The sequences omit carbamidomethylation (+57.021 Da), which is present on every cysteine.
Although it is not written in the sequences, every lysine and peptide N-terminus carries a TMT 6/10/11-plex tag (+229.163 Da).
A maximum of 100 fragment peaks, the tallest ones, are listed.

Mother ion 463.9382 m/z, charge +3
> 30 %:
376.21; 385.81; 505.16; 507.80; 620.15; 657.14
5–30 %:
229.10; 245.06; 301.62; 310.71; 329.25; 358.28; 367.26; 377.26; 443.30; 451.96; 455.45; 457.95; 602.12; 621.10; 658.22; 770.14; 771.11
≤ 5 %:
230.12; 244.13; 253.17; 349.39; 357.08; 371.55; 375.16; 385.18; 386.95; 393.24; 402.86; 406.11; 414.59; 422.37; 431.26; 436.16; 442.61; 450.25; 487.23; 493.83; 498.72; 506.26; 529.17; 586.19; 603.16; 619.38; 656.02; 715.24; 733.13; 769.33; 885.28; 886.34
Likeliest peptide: DLAGALDEK, probability 0.99
Mods: only the fixed ones; Chemical formula: C55[13C]8H106N12[15N]2O20; Theoretical neutral mass: 1388.7917 Da; Error: +0.8 ppm; Share of listed intensity explained: 81%; Bond coverage: 6 of 8; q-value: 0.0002; Protein match: ADP-ribosylation factor-like protein 8A (Arl8a, Q8VEH3); Position in protein: 133-141; Neutral mass: 1388.793 Da
Identified fragments: 376.21 y1 | 505.16 y2 | 253.17 y2++ | 620.15 y3 | 310.71 y3++ | 367.26 y4++ | 402.86 y5++ | 529.17 b3 | 586.19 b4 | 657.14 b5 | 329.25 b5++ | 770.14 b6 | 385.81 b6++ | 885.28 b7 | 443.30 b7++ | 507.80 b8++ | 602.12 y3-H2O | 377.26 y1 M+1 | 506.26 y2 M+1 | 621.10 y3 M+1 | 658.22 b5 M+1 | 771.11 b6 M+1 | 886.34 b7 M+1

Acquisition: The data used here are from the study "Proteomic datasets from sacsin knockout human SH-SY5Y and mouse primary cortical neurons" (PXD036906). Sample species: Mus musculus. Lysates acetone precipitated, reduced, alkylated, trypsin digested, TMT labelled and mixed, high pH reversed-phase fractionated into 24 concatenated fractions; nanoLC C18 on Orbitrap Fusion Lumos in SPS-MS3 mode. Digestion was done with trypsin. For these spectra the fragmentation method was CID. Fragment m/z values are accurate only to about 0.5.